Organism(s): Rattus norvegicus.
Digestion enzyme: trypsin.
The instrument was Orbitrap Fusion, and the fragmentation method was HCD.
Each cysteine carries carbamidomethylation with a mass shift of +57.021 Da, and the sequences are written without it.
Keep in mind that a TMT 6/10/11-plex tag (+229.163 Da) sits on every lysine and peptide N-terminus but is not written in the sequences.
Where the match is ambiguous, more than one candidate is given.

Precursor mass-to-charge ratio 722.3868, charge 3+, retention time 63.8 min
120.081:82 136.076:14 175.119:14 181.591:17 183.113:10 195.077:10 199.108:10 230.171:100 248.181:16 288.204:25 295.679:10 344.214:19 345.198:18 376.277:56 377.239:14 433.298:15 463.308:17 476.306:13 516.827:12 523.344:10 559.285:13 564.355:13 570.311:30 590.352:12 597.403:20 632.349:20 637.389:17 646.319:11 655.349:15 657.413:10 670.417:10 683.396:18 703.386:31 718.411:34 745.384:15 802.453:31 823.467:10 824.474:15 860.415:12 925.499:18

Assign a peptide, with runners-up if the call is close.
{"FVNQIVDFLDVSPEGTR": "confident, 99%"}

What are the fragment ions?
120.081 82 imm F
136.076 14 n/a
175.119 14 y1
181.591 17 n/a
183.113 10 n/a
195.077 10 n/a
199.108 10 n/a
230.171 100 tag ion
248.181 16 n/a
288.204 25 n/a
295.679 10 n/a
344.214 19 n/a
345.198 18 n/a
376.277 56 n/a
377.239 14 b1
433.298 15 n/a
463.308 17 n/a
476.306 13 b2
516.827 12 n/a
523.344 10 n/a
559.285 13 y5
564.355 13 n/a
570.311 30 n/a
590.352 12 b3
597.403 20 n/a
632.349 20 n/a
637.389 17 n/a
646.319 11 y6
655.349 15 n/a
657.413 10 n/a
670.417 10 n/a
683.396 18 n/a
703.386 31 n/a
718.411 34 b4
745.384 15 y7
802.453 31 n/a
823.467 10 n/a
824.474 15 n/a
860.415 12 y8
925.499 18 n/a

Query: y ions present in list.
y1, y5, y6, y7 and y8.

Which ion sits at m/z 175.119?
m/z 175.119 is identified as y1, representing the last residue (R), charge 1+.

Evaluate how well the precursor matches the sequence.
Calc. m/z 722.3862, error +0.9 ppm.